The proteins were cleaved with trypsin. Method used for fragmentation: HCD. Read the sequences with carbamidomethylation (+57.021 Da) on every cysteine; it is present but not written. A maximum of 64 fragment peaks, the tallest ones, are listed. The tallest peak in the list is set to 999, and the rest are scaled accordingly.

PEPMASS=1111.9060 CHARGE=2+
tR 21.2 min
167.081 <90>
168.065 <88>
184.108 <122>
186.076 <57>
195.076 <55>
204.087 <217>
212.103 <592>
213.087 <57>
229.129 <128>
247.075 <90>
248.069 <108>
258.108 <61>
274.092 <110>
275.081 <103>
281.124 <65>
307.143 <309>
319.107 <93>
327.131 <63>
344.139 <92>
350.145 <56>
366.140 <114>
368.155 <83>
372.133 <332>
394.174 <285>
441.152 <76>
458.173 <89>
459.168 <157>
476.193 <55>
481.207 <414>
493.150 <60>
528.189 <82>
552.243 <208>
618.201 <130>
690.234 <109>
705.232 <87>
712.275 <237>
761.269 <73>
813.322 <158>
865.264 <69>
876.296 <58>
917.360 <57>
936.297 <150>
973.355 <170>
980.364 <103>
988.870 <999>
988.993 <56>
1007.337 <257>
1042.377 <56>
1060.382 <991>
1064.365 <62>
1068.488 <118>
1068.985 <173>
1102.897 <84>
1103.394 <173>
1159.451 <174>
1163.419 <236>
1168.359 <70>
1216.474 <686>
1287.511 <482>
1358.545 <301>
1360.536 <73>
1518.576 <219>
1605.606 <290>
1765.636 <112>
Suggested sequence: MDPNCSCAAGVSCTCASSCK
Estimated probability: 99%
PTMs: only the fixed ones | Precursor mass error: -0.7 ppm | Matched intensity: 82% | Bond coverage: 16 of 19 | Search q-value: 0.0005 | Observed mass: 2221.797 Da | Residues whose order the peaks leave open: M1-D2, P3-N4, C19-K20
Fragment matches: 307.143 y2+ | 394.174 y3+ | 481.207 y4+ | 552.243 y5+ | 712.275 y6+ | 813.322 y7+ | 973.355 y8+ | 1060.382 y9+ | 1159.451 y10+ | 1216.474 y11+ | 1287.511 y12+ | 1358.545 y13+ | 1518.576 y14+ | 1605.606 y15+ | 1765.636 y16+ | 988.870 y18++ | 247.075 b2+ | 458.173 b4+ | 618.201 b5+ | 705.232 b6+ | 865.264 b7+ | 936.297 b8+ | 1007.337 b9+ | 1064.365 b10+ | 1163.419 b11+ | 1042.377 y9-H2O+ | 980.364 y18-NH3++ | 1102.897 p-H2O++ | 1103.394 p-NH3++ | 184.108 int(PN-CO) | 212.103 int(PN) | 213.087 int(DP) | 248.069 int(CS) | 275.081 int(NC) | 319.107 int(SCA) | 327.131 int(DPN) | 372.133 int(PNC) | 459.168 int(PNCS) | 493.150 int(CTCA) | 690.234 int(PNCSCA)